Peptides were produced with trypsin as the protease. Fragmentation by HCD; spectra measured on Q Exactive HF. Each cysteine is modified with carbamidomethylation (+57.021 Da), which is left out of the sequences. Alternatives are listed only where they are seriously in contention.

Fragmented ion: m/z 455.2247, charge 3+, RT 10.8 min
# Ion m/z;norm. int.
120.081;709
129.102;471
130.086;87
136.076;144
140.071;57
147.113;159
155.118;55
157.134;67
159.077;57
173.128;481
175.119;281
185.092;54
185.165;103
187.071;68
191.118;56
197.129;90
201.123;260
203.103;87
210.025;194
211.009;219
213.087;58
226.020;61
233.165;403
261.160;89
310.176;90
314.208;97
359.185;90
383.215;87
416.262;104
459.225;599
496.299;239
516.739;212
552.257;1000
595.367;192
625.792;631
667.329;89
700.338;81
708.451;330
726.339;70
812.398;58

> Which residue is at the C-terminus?
Arginine, written R.

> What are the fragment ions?
175.12: y1 +R, 359.19: y5^2, 459.23: y7^2 +AE, 516.74: y8^2 +D, 552.26: y9^2 +A, 625.79: y10^2 +F, 261.16: b2 +LF, 700.34: y5-NH3, 233.17: a2, 159.08: internal AD-CO, 187.07: internal AD, 120.08: imm. F

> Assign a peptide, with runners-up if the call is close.
LFADAEEEQRR (near certain, 99%)

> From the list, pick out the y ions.
y1, y5, y7, y8, y9 and y10.

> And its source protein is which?
Vesicle-fusing ATPase (NSF, P46459), residues 305 to 315.

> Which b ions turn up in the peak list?
b2.